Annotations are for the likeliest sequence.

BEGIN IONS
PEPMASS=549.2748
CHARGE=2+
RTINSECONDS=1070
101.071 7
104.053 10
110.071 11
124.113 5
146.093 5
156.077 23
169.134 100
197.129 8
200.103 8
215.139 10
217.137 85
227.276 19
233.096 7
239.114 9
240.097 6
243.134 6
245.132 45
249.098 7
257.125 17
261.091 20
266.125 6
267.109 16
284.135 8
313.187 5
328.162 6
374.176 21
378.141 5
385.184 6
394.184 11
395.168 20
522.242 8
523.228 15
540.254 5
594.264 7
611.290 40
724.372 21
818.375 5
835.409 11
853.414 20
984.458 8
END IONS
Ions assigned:
m/z 217.137: a(2)
m/z 245.132: b(2)
m/z 611.290: y(5)
m/z 156.077: y(1)
m/z 724.372: y(6)
m/z 374.176: b(3)
m/z 395.168: y(3)-NH3
m/z 261.091: internal ME
m/z 853.414: y(7)
m/z 257.125: internal QQ
m/z 267.109: y(2)-NH3
m/z 523.228: y(4)-NH3
m/z 394.184: y(3)-H2O
m/z 110.071: immonium H
m/z 835.409: y(7)-H2O
m/z 215.139: internal EI-CO
m/z 104.053: immonium M
m/z 984.458: y(8)
m/z 284.135: y(2)
m/z 200.103: internal AQ
m/z 522.242: y(4)-H2O
m/z 101.071: immonium Q
m/z 594.264: y(5)-NH3
m/z 233.096: internal ME-CO
m/z 266.125: y(2)-H2O
m/z 328.162: internal AQQ
m/z 385.184: internal QQQ
m/z 243.134: internal EI
m/z 313.187: internal IAQ
m/z 540.254: y(4)
Proposed peptide: LMEIAQQQH 99%
Modifications: none
Formula: C46H76N14O15S
Calculated monoisotopic mass: 1096.5335 Da
Bonds covered: 7 of 8
Measured neutral mass: 1096.535 Da
Cleavage: one end was not made by the enzyme
Residues whose order the peaks leave open: none

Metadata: Proteins were subjected to digestion with trypsin. Tandem mass spectra were obtained by HCD.